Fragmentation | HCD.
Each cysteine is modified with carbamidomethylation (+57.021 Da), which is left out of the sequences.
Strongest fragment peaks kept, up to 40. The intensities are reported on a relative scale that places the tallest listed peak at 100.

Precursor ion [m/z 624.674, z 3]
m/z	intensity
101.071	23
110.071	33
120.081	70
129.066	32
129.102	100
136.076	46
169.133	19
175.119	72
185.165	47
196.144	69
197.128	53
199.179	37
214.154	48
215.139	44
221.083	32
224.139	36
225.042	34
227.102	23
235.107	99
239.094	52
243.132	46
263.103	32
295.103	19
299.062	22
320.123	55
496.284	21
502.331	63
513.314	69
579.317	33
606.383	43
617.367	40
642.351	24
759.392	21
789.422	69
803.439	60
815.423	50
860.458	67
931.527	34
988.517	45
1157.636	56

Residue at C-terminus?
Arginine, written R.

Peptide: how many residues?
15 amino acid residues.

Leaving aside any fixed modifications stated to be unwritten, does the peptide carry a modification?
Nope.

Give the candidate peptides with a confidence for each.
QIIVCTPEKWDIITR (firm, 99%)

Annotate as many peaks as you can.
a1	101.071
y1	175.119
a2	214.154
b2-H2O	224.139
y4	502.331
y9++	579.317
y5	617.367
y12++	759.392
y6	803.439
y7	931.527
y9	1157.636

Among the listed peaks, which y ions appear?
y1, y4, y5, y6, y7, y9 and y12.

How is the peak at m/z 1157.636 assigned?
The signal at m/z 1157.636 is annotated y9: the last 9 residues (PEKWDIITR), charge 1+.

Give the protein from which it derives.
U5 small nuclear ribonucleoprotein 200 kDa helicase (SNRNP200, O75643), residues 584 to 598.